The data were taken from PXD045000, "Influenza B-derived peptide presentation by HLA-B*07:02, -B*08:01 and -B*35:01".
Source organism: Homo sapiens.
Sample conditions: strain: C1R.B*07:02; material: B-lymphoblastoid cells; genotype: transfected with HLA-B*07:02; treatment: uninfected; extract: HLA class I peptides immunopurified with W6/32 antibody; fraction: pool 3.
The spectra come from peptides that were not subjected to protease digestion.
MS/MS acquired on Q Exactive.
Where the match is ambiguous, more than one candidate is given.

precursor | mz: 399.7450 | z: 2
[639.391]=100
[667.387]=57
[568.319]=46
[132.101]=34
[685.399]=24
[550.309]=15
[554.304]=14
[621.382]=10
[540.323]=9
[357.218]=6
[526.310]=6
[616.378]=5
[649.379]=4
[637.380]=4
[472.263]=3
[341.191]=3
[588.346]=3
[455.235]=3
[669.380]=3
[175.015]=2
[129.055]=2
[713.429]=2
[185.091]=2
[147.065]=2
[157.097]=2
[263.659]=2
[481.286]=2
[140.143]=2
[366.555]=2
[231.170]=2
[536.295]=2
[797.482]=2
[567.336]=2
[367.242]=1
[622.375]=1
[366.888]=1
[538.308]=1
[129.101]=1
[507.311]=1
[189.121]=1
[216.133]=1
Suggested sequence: LPRGGSVL [very strong, 99%]
Calculated monoisotopic mass: 797.4759 Da | Error: -0.6 ppm | Explained intensity: 81% | Bond coverage: 6 of 7 | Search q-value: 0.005 | Protein: Intercellular adhesion molecule 1 (ICAM1, P05362) | Taxon: Homo sapiens | Observed mass: 797.475 Da | Residues whose order the peaks leave open: none
Peak labels: 132.101 = y1, 231.170 = y2, 367.242 = b3, 455.235 = int. PRGGS, 481.286 = b5, 540.323 = a6, 550.309 = b6-H2O, 554.304 = int. PRGGSV, 568.319 = b6, 588.346 = y6, 639.391 = a7, 649.379 = b7-H2O, 667.387 = b7, 685.399 = y7